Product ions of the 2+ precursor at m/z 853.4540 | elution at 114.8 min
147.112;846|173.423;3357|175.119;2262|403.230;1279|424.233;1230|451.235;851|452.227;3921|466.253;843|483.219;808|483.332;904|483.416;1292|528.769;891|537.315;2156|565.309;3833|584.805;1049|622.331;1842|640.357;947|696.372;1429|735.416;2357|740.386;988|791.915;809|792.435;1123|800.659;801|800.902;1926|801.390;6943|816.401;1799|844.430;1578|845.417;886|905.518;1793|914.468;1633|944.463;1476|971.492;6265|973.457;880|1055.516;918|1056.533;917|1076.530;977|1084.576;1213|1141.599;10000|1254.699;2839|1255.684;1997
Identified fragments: 175.12 y1, 403.23 y3, 424.23 a4, 452.23 b4, 537.32 a5, 565.31 b5, 622.33 b6, 696.37 y12++, 735.42 b7, 792.44 b8, 801.39 y6, 905.52 b9, 914.47 y7, 971.49 y8, 1084.58 y9, 1141.60 y10
Candidate: LNSHIGIGIPWDLDR (almost certain, 99%)
PTMs: none
Chemical formula: C77H120N22O22
Theoretical neutral mass: 1704.8948 Da
Precursor error: -0.8 ppm
Share of listed intensity explained: 62%
Precursor neutral mass: 1704.893 Da
Order not fixed by the main ion series: L1-S3, P10-D12, L13-D14

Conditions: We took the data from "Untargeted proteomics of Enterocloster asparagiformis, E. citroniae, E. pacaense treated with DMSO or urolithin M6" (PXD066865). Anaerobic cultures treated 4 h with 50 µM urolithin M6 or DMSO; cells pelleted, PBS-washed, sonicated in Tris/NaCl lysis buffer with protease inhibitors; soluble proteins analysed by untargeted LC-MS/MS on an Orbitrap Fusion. Sample details: material: cell lysate; treatment: vehicle (DMSO); time: 4 h. For digestion, trypsin was used. Mass spectrometer: Orbitrap Fusion.